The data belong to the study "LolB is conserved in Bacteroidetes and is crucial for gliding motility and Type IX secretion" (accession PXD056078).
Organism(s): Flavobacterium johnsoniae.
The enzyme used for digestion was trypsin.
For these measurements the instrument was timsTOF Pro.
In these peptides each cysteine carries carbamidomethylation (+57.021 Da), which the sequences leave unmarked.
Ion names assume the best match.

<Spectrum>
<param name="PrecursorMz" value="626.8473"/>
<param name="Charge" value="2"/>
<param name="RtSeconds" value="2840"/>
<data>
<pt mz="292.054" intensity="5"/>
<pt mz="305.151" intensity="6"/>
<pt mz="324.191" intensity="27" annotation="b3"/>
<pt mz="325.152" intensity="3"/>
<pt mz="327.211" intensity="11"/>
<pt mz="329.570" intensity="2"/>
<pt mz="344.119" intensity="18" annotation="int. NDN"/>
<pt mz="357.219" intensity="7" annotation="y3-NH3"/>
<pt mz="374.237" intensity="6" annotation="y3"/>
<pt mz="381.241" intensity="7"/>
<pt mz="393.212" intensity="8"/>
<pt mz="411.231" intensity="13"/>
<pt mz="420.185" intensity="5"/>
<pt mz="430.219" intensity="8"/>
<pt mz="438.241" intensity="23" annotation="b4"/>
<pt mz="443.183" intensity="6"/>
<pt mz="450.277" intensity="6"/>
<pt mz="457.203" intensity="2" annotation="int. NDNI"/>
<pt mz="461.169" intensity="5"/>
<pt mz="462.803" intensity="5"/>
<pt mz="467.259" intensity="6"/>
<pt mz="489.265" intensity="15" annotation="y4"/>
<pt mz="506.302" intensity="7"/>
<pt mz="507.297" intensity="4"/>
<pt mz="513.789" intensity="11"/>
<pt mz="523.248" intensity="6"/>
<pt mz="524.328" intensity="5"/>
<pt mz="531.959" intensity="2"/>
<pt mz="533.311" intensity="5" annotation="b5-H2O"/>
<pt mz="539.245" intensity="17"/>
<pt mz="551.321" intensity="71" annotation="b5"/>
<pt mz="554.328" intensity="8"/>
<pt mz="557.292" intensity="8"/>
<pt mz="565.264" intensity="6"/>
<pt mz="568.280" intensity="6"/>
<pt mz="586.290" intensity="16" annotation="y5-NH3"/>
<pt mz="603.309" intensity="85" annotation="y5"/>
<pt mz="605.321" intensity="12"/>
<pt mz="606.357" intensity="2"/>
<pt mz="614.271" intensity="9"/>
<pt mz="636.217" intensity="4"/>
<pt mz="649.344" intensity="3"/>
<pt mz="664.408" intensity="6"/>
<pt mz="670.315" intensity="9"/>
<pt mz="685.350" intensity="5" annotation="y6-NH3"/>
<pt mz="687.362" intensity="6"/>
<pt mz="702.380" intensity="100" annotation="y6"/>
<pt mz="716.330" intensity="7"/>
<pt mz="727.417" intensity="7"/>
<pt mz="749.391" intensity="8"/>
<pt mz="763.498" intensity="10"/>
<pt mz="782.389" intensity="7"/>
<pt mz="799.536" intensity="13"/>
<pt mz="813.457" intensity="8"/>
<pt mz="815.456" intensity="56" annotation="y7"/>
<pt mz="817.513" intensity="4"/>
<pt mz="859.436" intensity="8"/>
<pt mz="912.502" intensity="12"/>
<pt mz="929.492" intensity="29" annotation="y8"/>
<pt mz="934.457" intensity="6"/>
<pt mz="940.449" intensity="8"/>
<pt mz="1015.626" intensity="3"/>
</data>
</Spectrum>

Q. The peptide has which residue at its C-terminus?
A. Lysine, K.

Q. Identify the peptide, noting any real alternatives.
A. [Gln->pyro-Glu]-QLVNLVNDNIK
Match confidence: 0.99
Other possibilities: nothing close

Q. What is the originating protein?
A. Cell division protein FtsX (ftsX, A5FMG4), residues 151 to 161.

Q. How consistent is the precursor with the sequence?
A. Since the calculated m/z is 626.8484, the error works out to -1.8 ppm.

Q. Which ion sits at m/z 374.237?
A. m/z 374.237 is assigned as y3, that is, the last 3 residues (NIK), charge 1+.

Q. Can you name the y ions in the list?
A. y3, y4, y5, y6, y7 and y8.